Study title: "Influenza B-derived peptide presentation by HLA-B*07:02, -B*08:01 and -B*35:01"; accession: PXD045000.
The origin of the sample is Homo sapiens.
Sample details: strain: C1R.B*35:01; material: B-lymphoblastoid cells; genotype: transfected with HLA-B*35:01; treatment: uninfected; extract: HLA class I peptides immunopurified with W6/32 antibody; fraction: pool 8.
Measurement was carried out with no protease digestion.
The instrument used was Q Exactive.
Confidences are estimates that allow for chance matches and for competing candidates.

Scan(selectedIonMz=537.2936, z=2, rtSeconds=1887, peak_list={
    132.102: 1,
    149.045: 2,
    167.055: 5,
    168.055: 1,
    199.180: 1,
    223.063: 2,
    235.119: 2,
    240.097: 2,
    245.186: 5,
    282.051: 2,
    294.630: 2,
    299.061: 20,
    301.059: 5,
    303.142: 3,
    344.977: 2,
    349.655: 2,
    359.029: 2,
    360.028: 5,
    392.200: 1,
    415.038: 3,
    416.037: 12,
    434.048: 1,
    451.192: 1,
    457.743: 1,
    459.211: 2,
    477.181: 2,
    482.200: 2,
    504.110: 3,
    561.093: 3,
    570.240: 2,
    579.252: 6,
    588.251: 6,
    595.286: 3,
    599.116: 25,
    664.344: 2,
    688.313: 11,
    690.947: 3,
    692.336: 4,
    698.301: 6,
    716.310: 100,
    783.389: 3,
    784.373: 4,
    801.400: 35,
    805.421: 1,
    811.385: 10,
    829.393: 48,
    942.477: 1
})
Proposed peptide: HPSHEQIIL (confidence 99%)
Molecular formula: C48H76N14O14
Share of listed intensity explained: 68%
Precursor neutral mass: 1072.573 Da
Fragment annotation:
132.102  y1
245.186  y2
235.119  b2
459.211  b4
588.251  b5
294.630  b5²⁺
716.310  b6
829.393  b7
942.477  b8
570.240  b5-H2O
698.301  b6-H2O
349.655  b6-H2O²⁺
811.385  b7-H2O
688.313  a6
801.400  a7
451.192  internal-PSHE
482.200  internal-SHEQ
579.252  internal-PSHEQ
692.336  internal-PSHEQI